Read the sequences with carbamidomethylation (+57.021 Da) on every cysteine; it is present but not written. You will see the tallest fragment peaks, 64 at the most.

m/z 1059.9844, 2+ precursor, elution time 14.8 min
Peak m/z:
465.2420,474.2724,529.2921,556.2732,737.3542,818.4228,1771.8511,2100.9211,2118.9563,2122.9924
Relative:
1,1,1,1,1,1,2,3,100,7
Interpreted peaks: 2118.96 p+; 818.42 y7+; 737.35 b7+; 465.24 b4+; 474.27 y4+
Peptide call: HDIVSNASCTTN[Deamidated]CLAPMVK, probability 45%; else HDIVSNASCTTNCLAPMVK at M+1, probability 10%; else none of these, probability 45%
A deamidated peptide is hard to tell from a heavier isotope of the unmodified one.
Neutral mass: 2117.954 Da

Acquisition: The origin of the sample is Akkermansia muciniphila ATCC BAA-835. Experimental condition: strain: ATCC BAA-835; treatment: monoculture; medium: BHI base medium; material: cell pellet; time: 24 h. Proteolysis: trypsin. Tandem mass spectra were obtained on timsTOF Pro.